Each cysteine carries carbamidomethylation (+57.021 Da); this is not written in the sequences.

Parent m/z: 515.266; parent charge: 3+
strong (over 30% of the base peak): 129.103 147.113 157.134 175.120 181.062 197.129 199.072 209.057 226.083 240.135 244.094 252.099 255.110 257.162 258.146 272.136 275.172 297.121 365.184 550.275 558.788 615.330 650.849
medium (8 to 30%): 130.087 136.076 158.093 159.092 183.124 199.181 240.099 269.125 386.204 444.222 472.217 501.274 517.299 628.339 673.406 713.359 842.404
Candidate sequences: {"ENALDRAEQLEQK": 0.99}
Formula: C63H106N20O25
Cleavages seen: 7 of 12
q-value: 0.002
Precursor neutral mass: 1542.776 Da
Order taken from the database: E1-N2, R6-Q9, L10-E11
Labelled peaks: y1-H2O = 129.103; y1-NH3 = 130.087; y1 = 147.113; b2-H2O = 226.083; b2 = 244.094; y2-H2O = 257.162; y2-NH3 = 258.146; int(DR) = 272.136; y2 = 275.172; b3-H2O = 297.121; y3-H2O = 386.204; int(DRAE) = 472.217; y8++ = 501.274; y4 = 517.299; y9-NH3++ = 550.275; y9++ = 558.788; y10++ = 615.330; y11++ = 650.849

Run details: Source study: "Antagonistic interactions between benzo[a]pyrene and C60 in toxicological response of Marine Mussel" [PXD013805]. This sample is of Mytilus galloprovincialis origin. Sample conditions: material: digestive gland. Protease: trypsin. The instrument used was LTQ Orbitrap Velos.